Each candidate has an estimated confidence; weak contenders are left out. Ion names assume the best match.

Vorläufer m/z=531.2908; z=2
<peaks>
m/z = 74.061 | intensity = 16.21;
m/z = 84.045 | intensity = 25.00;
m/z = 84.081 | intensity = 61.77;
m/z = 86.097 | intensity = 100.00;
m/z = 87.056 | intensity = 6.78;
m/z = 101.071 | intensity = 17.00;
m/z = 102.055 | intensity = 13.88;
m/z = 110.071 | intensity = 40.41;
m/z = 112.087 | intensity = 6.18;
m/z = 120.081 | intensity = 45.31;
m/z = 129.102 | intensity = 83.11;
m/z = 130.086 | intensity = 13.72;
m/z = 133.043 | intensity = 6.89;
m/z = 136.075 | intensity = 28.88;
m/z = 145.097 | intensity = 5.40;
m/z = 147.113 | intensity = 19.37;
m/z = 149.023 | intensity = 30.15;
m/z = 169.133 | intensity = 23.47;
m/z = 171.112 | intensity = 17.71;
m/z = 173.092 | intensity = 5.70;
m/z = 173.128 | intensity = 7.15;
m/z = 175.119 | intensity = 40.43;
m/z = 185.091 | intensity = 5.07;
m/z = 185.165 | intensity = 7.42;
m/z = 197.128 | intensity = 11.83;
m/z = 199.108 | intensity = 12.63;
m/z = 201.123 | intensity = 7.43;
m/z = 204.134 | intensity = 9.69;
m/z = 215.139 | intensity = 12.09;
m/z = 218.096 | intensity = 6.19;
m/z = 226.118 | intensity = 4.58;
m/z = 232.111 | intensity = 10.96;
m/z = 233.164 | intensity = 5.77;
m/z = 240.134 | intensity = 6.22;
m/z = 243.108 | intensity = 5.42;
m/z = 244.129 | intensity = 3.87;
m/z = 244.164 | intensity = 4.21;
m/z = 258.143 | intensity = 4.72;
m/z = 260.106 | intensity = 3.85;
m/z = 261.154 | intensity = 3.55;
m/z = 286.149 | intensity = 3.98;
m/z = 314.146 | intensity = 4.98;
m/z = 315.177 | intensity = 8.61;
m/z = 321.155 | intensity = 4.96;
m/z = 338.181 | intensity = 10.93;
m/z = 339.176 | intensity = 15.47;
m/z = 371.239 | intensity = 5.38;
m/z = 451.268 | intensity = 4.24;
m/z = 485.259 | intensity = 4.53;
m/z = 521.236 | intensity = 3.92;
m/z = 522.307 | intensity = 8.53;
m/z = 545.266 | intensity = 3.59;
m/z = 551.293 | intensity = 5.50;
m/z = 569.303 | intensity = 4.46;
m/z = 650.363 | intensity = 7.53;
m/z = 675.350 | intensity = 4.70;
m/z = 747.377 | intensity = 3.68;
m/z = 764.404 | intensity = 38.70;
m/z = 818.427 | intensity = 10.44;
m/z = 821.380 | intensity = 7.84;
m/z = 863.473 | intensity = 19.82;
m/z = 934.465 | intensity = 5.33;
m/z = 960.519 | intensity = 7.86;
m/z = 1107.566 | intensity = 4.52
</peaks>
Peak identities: 86.097 imm(L/I); 175.119 y1; 764.404 y6; 136.075 imm(Y); 84.045 imm(Q-NH3); 863.473 y7; 171.112 a2; 101.071 imm(Q); 74.061 a1; 199.108 b2; 338.181 y2; 522.307 y4; 960.519 y8; 650.363 y5; 87.056 imm(N); 112.087 imm(R-NH3); 314.146 internal NQA; 321.155 y2-NH3; 451.268 y3; 747.377 y6-NH3
Assignment: TPVNQAIYR, probability 0.99
Mods: none | Calculated monoisotopic mass: 1060.5665 Da | Mass error: +0.5 ppm | Cleavages seen: 8 of 8 | Protein match: Aspartate--tRNA ligase, cytoplasmic (G4VJ11) | Measured neutral mass: 1060.567 Da | Stretches of unproven order: none

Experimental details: Source species: Schistosoma mansoni. Sample details: material: male posterior third (back end); time: adult, 45 days after mouse infection; sex: male. Proteins were subjected to digestion with trypsin.